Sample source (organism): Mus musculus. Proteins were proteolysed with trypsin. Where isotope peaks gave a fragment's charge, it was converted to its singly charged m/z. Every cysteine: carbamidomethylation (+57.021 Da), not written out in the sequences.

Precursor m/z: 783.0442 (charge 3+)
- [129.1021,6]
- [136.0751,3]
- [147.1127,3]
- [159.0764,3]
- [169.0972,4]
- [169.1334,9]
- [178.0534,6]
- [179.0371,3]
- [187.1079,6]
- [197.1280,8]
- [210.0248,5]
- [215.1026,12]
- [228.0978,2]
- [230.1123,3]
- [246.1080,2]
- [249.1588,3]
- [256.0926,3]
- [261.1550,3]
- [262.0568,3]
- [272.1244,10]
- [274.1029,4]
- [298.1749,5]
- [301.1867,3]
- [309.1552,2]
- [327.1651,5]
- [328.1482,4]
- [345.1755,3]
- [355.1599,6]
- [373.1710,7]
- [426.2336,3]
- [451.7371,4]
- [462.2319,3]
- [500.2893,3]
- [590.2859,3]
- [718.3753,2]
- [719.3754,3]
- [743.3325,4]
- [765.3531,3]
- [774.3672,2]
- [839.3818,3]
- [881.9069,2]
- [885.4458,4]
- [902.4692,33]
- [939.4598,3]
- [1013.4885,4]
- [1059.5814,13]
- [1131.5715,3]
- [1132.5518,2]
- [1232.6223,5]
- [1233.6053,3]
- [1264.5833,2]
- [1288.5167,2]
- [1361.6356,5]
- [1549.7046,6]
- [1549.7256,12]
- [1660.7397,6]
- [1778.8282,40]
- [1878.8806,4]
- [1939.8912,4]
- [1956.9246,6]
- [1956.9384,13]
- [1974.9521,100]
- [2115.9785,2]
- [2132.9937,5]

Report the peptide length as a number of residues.
Residues: 22.

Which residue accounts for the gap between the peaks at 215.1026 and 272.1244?
With a residue mass of 57.0215, glycine (G) matches the gap of 57.0218.

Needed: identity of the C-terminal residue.
That is lysine (K).

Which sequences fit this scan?
  VDGTPVTQGMETTQPSKQSNNK, 99%

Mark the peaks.
129.1021 → y1-H2O+
147.1127 → y1+
159.0764 → internal-GT
169.1334 → internal-PV-CO
187.1079 → a2+
197.1280 → internal-PV
215.1026 → b2+
230.1123 → internal-TQ
256.0926 → internal-DGT-H2O
261.1550 → y2+
272.1244 → b3+
274.1029 → internal-DGT
298.1749 → internal-TPV
309.1552 → internal-TQP-H2O
327.1651 → internal-TQP
345.1755 → a4+
355.1599 → b4-H2O+
373.1710 → b4+
426.2336 → internal-PVTQ
451.7371 → y8++
462.2319 → y4+
590.2859 → y5+
718.3753 → y6+
885.4458 → y8-NH3+
902.4692 → y8+
939.4598 → y17++
1013.4885 → y9-NH3+
1131.5715 → y10+
1232.6223 → y11+
1549.7256 → y14+
1778.8282 → y16+
1956.9384 → y18-H2O+
1974.9521 → y18+
2115.9785 → y20-NH3+

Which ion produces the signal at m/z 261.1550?
mz=261.1550; ion=y2+; description=the last 2 residues (NK), charge 1+

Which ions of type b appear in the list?
b2, b3 and b4.

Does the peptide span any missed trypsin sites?
The chain stayed uncut after K17, which makes 1.

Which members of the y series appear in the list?
y1, y2, y4, y5, y6, y8, y10, y11, y14, y16, y17 and y18.